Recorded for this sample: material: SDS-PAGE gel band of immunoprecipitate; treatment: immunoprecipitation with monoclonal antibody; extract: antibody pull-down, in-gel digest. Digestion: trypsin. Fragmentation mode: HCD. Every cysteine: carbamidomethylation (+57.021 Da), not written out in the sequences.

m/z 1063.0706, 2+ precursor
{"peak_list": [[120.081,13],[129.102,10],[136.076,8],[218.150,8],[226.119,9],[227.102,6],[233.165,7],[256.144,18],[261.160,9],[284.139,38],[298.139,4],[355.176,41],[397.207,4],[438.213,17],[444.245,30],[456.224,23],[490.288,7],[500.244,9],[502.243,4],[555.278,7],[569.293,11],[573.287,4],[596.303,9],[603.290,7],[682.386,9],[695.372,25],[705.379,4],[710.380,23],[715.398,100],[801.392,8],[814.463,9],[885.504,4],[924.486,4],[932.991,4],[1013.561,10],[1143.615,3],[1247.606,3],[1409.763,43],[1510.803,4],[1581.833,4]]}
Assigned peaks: y4 (490.29), y6 (715.40), y7 (814.46), y8 (885.50), y10 (1013.56), y14 (1409.76), y14^2+ (705.38), y15 (1510.80), y16 (1581.83), y18^2+ (932.99), b2 (261.16), y1-H2O (129.10), y18-NH3^2+ (924.49), a2 (233.17), int PWA (355.18), int PGLE (397.21), int PWAT (456.22), int PQTLE (569.29), imm(F) (120.08)
Rank 1: FLPWATPGLEGAAVPQTLEK
Chance of being right: 0.90
Other candidates: none in contention
Modified residues: none
Formula: C100H153N23O28
Calculated mass: 2124.1255 Da
Backbone bonds with an ion: 9 of 19
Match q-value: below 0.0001
Protein's organism: Homo sapiens
Measured neutral mass: 2124.127 Da